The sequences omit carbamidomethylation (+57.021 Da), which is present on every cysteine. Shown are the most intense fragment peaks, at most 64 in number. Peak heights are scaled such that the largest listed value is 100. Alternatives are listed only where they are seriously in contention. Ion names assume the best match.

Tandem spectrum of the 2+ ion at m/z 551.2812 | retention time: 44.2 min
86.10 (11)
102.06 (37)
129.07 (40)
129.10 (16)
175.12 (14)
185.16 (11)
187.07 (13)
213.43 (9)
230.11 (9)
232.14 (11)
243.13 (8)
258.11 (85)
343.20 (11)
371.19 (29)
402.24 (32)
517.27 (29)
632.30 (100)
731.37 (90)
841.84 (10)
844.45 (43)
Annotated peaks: 86.10 immonium L/I, 102.06 immonium E, 129.07 b2, 175.12 y1, 187.07 internal GE, 230.11 a3, 232.14 y2, 243.13 internal EL, 258.11 b3, 343.20 a4, 371.19 b4, 402.24 y4, 517.27 y5, 632.30 y6, 731.37 y7, 844.45 y8
Hits:
  AGELVDDAVGR (confident, 99%)
Modified residues: none
Monoisotopic mass: 1100.5462 Da
Backbone bonds with an ion: 8 of 10
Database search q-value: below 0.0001
Protein: NAD-dependent succinate-semialdehyde dehydrogenase (NMQ05_14295, A0ACD4B3R4)
Protein positions: 345-355
Neutral mass: 1100.548 Da
Order not shown by the fragments: A1-G2, A8-V9

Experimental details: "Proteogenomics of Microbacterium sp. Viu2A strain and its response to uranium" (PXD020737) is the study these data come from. The origin of the sample is Microbacterium sp. Sample details: strain: Viu2A. The enzyme used for digestion was trypsin. Mass spectrometer: Q Exactive HF.